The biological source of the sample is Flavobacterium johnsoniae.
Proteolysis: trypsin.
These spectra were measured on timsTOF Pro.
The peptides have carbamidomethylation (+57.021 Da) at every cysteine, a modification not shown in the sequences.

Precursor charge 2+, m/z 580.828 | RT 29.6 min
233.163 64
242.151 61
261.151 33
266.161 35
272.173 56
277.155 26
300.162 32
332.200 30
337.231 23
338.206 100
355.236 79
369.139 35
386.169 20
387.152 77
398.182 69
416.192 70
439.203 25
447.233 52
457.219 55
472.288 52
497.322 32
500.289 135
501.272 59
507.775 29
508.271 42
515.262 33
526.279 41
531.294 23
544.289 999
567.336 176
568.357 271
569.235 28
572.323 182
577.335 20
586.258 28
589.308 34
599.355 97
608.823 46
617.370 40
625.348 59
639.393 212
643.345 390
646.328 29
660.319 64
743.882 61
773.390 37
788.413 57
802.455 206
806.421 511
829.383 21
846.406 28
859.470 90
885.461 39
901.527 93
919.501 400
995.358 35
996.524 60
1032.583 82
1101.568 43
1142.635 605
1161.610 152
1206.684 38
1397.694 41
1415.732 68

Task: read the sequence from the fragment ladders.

The precursor at m/z 580.828, charge 2+, has a neutral mass of 1159.641 Da.

With water plus a proton (19.018) as the starting point, the y ladder from the C-terminus reads:
y ion 447.233: +428.215 = an unassigned stretch
y ion 544.289: +97.056 = P
y ion 643.345: +99.056 = V
y ion 806.421: +163.076 = Y
y ion 919.501: +113.080 = L/I
y ion 1032.583: +113.082 = L/I
From the final y ion to the whole peptide (MH+): 128.07 = Q

Series: b; read from: N-terminus; start: a proton (1.007):
b2 242.151: +241.144 = a gap, perhaps L/I + Q
b3 355.236: +113.085 = L/I
b5 617.370: +262.134 = a gap, perhaps V + Y

Partial sequence: QLLYVP{428.215}. I and L are not distinguished.

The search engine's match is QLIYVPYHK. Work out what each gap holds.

428.215 Da is YHK, whose residues add up to 428.217.
Total: 1159.639 Da calculated, 1159.641 Da from the precursor.

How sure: very high, 99%
Annotated peaks: 447.233 (y(3)+); 544.289 (y(4)+); 643.345 (y(5)+); 806.421 (y(6)+); 919.501 (y(7)+); 1032.583 (y(8)+); 242.151 (b(2)+); 355.236 (b(3)+); 617.370 (b(5)+); 507.775 (b(8)++); 266.161 (y(2)-H2O+); 526.279 (y(4)-H2O+); 338.206 (b(3)-NH3+); 500.289 (b(4)-H2O+); 501.272 (b(4)-NH3+); 599.355 (b(5)-H2O+); 859.470 (b(7)-H2O+); 996.524 (b(8)-H2O+); 572.323 (precursor-NH3++); 277.155 (internal IY); 398.182 (internal PYH)